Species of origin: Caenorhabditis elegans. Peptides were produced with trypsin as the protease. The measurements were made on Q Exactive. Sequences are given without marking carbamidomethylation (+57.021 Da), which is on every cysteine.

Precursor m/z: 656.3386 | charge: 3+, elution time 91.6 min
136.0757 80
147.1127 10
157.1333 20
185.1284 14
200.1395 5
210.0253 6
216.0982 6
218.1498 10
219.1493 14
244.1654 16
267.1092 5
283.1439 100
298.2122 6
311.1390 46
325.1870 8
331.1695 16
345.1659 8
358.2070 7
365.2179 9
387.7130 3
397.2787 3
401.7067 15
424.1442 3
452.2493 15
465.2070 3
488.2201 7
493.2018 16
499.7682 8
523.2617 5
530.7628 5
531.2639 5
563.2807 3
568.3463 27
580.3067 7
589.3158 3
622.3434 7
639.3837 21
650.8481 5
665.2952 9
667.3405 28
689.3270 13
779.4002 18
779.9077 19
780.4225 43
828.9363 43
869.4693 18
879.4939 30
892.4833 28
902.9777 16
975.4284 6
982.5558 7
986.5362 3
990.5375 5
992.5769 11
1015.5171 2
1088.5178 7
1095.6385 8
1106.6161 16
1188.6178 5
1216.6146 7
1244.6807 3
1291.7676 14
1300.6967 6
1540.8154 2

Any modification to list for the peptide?
Modifications to report: none.

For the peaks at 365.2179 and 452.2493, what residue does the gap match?
Observed difference: 87.0314. Matching residue: serine (S). Residue mass: 87.0320.

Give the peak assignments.
  136.0757 Imm-Y
  147.1127 y1
  200.1395 y2-18
  216.0982 int SQ
  218.1498 y2
  283.1439 a2
  311.1390 b2
  365.2179 y3
  452.2493 y4
  488.2201 b8^2
  563.2807 y5-17
  580.3067 y5
  622.3434 y11^2
  667.3405 y6
  779.4002 y14^2
  779.9077 y14^2 iso1
  780.4225 y7
  828.9363 y15^2
  879.4939 y8
  975.4284 b8
  992.5769 y9
  1088.5178 b9
  1106.6161 y10
  1300.6967 y12

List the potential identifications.
YFVEQGHNIVLSQSFAK
Confidence in the match: 0.99

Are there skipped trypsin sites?
It has none.

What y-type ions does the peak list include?
y1, y2, y3, y4, y5, y6, y7, y8, y9, y10, y11, y12, y14 and y15.